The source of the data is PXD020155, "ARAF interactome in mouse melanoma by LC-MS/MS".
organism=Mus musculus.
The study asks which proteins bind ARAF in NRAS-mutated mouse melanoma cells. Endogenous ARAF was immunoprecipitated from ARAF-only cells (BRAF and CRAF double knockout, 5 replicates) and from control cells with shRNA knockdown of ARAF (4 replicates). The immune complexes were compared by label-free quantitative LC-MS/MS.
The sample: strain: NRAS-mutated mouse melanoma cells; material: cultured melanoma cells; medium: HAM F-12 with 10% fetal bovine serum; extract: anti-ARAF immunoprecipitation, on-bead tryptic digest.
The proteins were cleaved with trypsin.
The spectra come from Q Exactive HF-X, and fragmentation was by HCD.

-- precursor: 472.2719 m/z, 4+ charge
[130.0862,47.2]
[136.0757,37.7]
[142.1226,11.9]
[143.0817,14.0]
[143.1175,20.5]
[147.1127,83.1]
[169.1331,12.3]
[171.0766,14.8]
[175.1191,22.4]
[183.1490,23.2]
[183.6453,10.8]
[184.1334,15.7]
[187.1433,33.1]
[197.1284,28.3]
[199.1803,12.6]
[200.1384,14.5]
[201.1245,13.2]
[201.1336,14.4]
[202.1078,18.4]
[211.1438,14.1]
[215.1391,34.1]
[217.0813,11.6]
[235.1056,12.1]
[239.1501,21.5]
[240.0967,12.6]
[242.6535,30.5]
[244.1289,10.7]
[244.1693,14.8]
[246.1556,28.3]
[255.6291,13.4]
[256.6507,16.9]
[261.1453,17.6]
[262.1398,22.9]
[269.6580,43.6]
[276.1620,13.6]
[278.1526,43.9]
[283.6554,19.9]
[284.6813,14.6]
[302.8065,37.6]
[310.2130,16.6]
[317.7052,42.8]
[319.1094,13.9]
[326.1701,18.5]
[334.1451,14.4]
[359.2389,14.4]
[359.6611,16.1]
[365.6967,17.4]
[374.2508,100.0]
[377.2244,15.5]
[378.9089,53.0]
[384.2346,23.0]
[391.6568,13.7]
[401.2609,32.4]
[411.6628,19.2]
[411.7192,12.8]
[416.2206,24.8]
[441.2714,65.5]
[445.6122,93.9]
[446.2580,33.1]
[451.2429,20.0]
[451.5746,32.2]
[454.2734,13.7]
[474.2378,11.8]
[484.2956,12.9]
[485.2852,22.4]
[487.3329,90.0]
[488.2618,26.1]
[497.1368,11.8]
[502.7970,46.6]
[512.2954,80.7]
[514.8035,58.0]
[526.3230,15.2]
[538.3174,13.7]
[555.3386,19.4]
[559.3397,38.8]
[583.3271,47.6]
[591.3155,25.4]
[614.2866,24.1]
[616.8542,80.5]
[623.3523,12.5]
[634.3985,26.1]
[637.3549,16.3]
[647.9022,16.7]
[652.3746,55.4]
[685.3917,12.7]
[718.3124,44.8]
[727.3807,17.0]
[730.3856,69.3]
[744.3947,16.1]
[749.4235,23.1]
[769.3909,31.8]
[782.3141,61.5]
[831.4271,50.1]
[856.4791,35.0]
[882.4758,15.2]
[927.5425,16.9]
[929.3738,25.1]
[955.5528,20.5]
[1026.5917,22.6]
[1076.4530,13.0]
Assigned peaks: 147.1127 -> y(1); 278.1526 -> y(2); 377.2244 -> y(3); 446.2580 -> y(8)++; 502.7970 -> y(9)++; 559.3397 -> y(10)++; 616.8542 -> y(11)++; 652.3746 -> y(12)++; 384.2346 -> b(3); 512.2954 -> b(4); 256.6507 -> b(4)++; 583.3271 -> b(5); 769.3909 -> b(7); 882.4758 -> b(8); 130.0862 -> y(1)-NH3; 239.1501 -> b(2)-NH3; 283.6554 -> b(5)-NH3++; 484.2956 -> a(4); 555.3386 -> a(5)
Ranked matches:
1. VRQQAADLISRTAVVMK, probability 0.99
Molecular formula: C80H144N26O24S
Monoisotopic mass: 1885.0568 Da
Precursor mass error: +0.9 ppm
Explained intensity: 26%
Backbone bonds with an ion: 10 of 16
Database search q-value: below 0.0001
From protein: Splicing factor 3B subunit 1 (Sf3b1, Q99NB9)
Residues: 947-963
Protein's organism: Mus musculus
Order not fixed by the main ion series: V1-Q3, S10-V14
Likely also present: SM(ox)RFEDFLARK (3+, m/z 472.58): 374.2508 -> y(3); 487.3329 -> y(4); 634.3985 -> y(5); 782.3141 -> b(6)